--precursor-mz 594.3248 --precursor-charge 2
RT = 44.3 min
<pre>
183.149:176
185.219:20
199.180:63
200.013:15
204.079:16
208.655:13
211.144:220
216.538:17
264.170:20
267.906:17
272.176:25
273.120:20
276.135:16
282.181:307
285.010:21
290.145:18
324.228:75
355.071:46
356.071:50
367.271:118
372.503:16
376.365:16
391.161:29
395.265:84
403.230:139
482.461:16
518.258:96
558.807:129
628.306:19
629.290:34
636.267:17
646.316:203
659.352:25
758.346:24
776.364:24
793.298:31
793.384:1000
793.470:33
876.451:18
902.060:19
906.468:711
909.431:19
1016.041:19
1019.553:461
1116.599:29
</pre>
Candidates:
1. APLIFQDLDR (confidence 0.99)
Chemical formula: C54H86N14O16
Calculated monoisotopic mass: 1186.6346 Da
Mass error: +0.4 ppm
Share of listed intensity explained: 88%
Cleavages seen: 8 of 9
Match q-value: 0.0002
From protein: Glycogen phosphorylase family protein (CT1596, Q8KC30)
Position in protein: 506-515
Labelled peaks: 183.149 (int(PL-CO)) | 211.144 (int(PL)) | 264.170 (b3-H2O) | 273.120 (y2-NH3) | 276.135 (int(FQ)) | 282.181 (b3) | 290.145 (y2) | 324.228 (int(PLI)) | 367.271 (a4) | 391.161 (int(FQD)) | 395.265 (b4) | 403.230 (y3) | 518.258 (y4) | 558.807 (y9^2) | 628.306 (y5-H2O) | 629.290 (y5-NH3) | 646.316 (y5) | 776.364 (y6-NH3) | 793.384 (y6) | 906.468 (y7) | 1019.553 (y8) | 1116.599 (y9)

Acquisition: Sample: Chlorobaculum tepidum TLS. Sample details: material: extracellular sulfur globules; time: 40 hours post incubation. Digest: trypsin. Ions fragmented via HCD.